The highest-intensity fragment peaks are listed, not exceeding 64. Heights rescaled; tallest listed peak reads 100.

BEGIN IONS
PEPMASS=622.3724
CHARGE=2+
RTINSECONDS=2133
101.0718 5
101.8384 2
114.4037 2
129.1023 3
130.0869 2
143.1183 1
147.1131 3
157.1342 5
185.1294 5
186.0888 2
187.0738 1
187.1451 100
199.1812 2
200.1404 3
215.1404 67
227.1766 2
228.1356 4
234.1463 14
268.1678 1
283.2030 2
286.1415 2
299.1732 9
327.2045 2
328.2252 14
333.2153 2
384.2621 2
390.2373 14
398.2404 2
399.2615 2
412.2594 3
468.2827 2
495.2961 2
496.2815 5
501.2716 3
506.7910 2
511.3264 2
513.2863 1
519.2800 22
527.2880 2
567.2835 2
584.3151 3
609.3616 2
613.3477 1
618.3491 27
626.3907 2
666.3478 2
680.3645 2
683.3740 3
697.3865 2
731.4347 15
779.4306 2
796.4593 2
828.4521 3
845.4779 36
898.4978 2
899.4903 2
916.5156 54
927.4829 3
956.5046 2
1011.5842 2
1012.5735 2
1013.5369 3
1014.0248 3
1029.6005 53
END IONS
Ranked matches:
1. TLLANLVEGVSK (confidence 99%)
Modified residues: none | Calculated monoisotopic mass: 1242.7184 Da | Bond coverage: 10 of 11 | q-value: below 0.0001 | Precursor neutral mass: 1242.730 Da
Matched peaks: 147.1131 -> y1, 234.1463 -> y2, 333.2153 -> y3, 390.2373 -> y4, 519.2800 -> y5, 618.3491 -> y6, 731.4347 -> y7, 845.4779 -> y8, 916.5156 -> y9, 1029.6005 -> y10, 215.1404 -> b2, 328.2252 -> b3, 399.2615 -> b4, 626.3907 -> b6, 129.1023 -> y1-H2O, 130.0869 -> y1-NH3, 501.2716 -> y5-H2O, 828.4521 -> y8-NH3, 898.4978 -> y9-H2O, 899.4903 -> y9-NH3, 1011.5842 -> y10-H2O, 1012.5735 -> y10-NH3, 506.7910 -> y10-NH3++, 495.2961 -> b5-H2O, 496.2815 -> b5-NH3, 609.3616 -> b6-NH3, 187.1451 -> a2, 157.1342 -> internal-LA-CO, 185.1294 -> internal-LA, 186.0888 -> internal-AN, 187.0738 -> internal-EG, 199.1812 -> internal-LL-CO, 200.1404 -> internal-NL-CO, 227.1766 -> internal-LL, 228.1356 -> internal-NL, 286.1415 -> internal-VEG, 299.1732 -> internal-LAN, 327.2045 -> internal-NLV, 398.2404 -> internal-ANLV, 412.2594 -> internal-LLAN

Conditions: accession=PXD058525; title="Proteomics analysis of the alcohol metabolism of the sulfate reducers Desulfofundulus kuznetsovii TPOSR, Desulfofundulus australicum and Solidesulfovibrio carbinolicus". Experimental condition: material: cells; genotype: wild type; treatment: electron donor: ethanol; dose: 20 mM; medium: sulfate basal medium with cobalt and vitamin B12; time: mid-exponential phase. Proteins were cut into peptides with trypsin. Mass spectrometer: Orbitrap Exploris 480. Fragmentation method: HCD.